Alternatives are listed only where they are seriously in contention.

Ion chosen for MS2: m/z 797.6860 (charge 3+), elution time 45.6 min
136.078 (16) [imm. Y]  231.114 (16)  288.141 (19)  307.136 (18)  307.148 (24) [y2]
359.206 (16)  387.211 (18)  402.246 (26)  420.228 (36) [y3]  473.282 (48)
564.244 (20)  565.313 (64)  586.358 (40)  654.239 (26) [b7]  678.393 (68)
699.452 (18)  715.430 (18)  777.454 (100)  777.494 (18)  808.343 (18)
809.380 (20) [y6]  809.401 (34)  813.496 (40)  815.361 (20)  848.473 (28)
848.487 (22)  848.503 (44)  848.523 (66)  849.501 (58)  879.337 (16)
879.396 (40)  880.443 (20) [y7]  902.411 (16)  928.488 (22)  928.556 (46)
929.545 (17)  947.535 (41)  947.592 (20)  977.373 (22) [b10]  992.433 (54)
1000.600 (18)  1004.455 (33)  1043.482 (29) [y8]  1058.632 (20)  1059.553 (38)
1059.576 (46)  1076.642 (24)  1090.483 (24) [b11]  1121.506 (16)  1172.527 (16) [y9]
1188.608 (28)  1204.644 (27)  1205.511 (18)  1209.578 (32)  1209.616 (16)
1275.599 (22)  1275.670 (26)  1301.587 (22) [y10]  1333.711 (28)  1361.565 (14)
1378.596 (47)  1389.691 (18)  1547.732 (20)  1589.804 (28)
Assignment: GYGDSSSPPEIEEYAM(ox)ELLC(cam)K (highly likely)
Mods: oxidation on M16 and carbamidomethylation on C20; Monoisotopic mass: 2390.0294 Da; Bonds covered: 9 of 20; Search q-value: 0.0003; Species: Mus musculus; Neutral mass: 2390.036 Da

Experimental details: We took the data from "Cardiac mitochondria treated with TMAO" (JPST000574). Sample species: Mus musculus. The study asks whether trimethylamine N-oxide (TMAO), elevated when brown adipose tissue fails in heart failure, impairs cardiac mitochondria. Cardiac mitochondrial fractions from wild-type mice infused with TMAO or PBS were separated by SDS-PAGE; each lane was cut into 7 gel sections and each section digested and injected in duplicate. The sample: run type: fraction series; material: cardiac mitochondria; extract: SDS-PAGE in-gel tryptic digest. The enzyme used for digestion was trypsin. The mass spectrometer was TripleTOF 5600.